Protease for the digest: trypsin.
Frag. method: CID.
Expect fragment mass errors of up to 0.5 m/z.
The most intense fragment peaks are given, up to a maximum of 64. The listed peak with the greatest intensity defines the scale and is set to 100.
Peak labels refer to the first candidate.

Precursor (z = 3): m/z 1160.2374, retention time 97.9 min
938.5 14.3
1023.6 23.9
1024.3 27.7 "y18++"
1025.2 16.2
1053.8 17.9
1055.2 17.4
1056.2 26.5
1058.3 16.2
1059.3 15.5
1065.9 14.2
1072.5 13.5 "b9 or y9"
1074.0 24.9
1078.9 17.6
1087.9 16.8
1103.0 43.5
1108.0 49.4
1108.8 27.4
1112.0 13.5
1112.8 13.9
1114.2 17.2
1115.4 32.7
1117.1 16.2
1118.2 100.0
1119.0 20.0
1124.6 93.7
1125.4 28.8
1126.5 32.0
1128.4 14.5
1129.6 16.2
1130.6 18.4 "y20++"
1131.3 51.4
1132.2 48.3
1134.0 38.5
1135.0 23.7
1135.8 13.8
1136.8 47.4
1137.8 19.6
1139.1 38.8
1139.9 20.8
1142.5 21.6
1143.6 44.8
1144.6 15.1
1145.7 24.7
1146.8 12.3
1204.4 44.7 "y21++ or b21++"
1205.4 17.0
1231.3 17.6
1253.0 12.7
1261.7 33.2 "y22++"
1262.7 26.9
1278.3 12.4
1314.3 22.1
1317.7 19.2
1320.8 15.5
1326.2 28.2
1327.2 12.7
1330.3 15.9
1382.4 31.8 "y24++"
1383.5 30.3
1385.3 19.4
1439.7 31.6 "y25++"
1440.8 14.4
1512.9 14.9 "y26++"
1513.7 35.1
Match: [+57.0215]-APNDFNLQDFNVGDYIQAVLDRNLAENISR
Confidence: less likely, 25%
Other contenders: APND[+57.0215]FNLQDFNVGDYIQAVLDRNLAENISR - less likely, 5%
Measured neutral mass: 3477.690 Da